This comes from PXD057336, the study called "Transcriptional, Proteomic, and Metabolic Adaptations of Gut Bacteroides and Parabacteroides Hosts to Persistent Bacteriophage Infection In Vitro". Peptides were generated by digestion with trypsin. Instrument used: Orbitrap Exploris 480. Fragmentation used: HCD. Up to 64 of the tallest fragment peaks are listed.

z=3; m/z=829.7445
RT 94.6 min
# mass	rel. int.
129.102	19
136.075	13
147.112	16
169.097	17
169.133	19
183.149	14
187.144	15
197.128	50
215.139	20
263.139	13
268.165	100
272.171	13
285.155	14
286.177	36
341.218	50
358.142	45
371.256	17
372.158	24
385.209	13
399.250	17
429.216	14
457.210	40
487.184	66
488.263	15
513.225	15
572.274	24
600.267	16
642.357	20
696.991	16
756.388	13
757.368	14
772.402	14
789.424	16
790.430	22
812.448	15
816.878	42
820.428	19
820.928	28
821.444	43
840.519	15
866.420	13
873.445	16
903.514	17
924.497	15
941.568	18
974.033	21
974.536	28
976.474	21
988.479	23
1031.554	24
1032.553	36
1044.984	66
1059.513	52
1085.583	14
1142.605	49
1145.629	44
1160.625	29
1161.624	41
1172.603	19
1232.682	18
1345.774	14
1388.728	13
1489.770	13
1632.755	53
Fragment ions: 147.112: y1+, 757.368: y6+, 1632.755: y13+, 816.878: y13++, 866.420: y14++, 1044.984: y17++, 215.139: b2+, 286.177: b3+, 756.388: b7+, 129.102: y1-H2O+, 197.128: b2-H2O+, 268.165: b3-H2O+, 187.144: a2+, 358.142: internal PME, 457.210: internal PMEV, 136.075: immonium Y
Proposed peptides:
- ITALPMEVPVC(+57.02)YQEVAHC(+57.02)LEK | highly likely
Chemical formula: C109H175N27O33S3 | Precursor mass error: +4.4 ppm | Backbone bonds with an ion: 7 of 20 | Order taken from the database: I1-T2, P5-E7, P9-V15, A16-E20